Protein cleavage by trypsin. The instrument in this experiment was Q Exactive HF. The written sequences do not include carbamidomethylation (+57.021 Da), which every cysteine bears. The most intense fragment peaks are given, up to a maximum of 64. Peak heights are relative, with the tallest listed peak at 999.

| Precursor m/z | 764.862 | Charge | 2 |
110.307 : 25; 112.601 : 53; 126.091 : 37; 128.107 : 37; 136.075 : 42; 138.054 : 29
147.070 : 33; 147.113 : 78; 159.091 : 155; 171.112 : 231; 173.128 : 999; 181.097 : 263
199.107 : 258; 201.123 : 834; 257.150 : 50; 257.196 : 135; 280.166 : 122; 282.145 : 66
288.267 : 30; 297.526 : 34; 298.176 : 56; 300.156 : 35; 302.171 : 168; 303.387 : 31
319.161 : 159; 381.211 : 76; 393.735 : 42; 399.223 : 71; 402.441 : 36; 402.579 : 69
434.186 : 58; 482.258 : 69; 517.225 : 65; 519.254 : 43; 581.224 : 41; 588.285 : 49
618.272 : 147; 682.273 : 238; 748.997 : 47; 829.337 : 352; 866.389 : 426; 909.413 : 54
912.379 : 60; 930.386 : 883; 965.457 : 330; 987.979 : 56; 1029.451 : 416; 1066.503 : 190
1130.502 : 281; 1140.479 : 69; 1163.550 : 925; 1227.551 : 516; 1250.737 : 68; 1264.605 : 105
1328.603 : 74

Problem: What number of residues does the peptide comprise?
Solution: It contains 14 residues.

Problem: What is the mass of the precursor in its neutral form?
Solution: 1527.709 Da, from (m/z − 1.00728) × 2.

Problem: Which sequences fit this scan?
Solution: {"TVTPTVTFTM(ox)DGDK": "very strong, 99%"}

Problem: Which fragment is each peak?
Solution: {"147.113": "y1+", "171.112": "TP-CO internal", "173.128": "a2+", "181.097": "TP-H2O internal", "199.107": "TP internal", "201.123": "b2+", "280.166": "VTP-H2O internal", "282.145": "TPT-H2O internal", "298.176": "VTP internal", "300.156": "TPT internal", "302.171": "b3+", "319.161": "y3+", "381.211": "b4-H2O+", "399.223": "b4+", "434.186": "y4+", "482.258": "b5-H2O+", "517.225": "y5-CH4SO+", "581.224": "y5+", "618.272": "y6-CH4SO+", "682.273": "y6+", "829.337": "y7+", "866.389": "y8-CH4SO+", "912.379": "y8-H2O+", "930.386": "y8+", "965.457": "y9-CH4SO+", "1029.451": "y9+", "1066.503": "y10-CH4SO+", "1130.502": "y10+", "1163.550": "y11-CH4SO+", "1227.551": "y11+", "1264.605": "y12-CH4SO+", "1328.603": "y12+"}